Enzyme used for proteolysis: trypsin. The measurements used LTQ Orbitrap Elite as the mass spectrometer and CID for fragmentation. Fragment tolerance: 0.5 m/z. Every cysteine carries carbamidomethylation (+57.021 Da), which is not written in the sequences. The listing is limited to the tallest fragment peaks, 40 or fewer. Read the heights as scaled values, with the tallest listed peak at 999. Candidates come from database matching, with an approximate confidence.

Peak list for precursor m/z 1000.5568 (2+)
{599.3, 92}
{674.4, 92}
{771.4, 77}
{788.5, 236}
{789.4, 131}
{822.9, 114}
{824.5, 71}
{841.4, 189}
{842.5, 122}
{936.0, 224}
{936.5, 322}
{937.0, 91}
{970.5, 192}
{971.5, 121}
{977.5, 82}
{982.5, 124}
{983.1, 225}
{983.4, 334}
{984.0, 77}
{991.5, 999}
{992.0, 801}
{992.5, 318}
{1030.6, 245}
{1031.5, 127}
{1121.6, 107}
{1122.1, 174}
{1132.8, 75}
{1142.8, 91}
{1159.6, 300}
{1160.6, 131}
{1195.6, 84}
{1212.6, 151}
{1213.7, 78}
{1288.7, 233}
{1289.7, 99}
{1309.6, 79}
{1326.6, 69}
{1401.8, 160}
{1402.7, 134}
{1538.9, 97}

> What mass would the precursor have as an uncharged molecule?
With 1.00728 as the proton mass, (m/z − 1.00728) × 2 = 1999.099 Da.

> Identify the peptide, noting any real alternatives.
{"ELLSRLEELENLVSSLR": 0.99}

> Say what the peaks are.
599.3 b5, 674.4 y6, 771.4 y7-NH3, 788.5 y7, 789.4 y7 isotope, 822.9 y14++, 824.5 b7-NH3, 841.4 b7, 842.5 b7 isotope, 936.5 y16++, 970.5 b8, 971.5 b8 isotope, 991.5 p-H2O++, 1030.6 y9, 1031.5 y9 isotope, 1159.6 y10, 1160.6 y10 isotope, 1195.6 b10-NH3, 1212.6 b10, 1213.7 b10 isotope, 1288.7 y11, 1289.7 y11 isotope, 1309.6 b11-NH3, 1326.6 b11, 1401.8 y12, 1402.7 y12 isotope, 1538.9 b13

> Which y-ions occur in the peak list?
y6, y7, y9, y10, y11, y12, y14 and y16.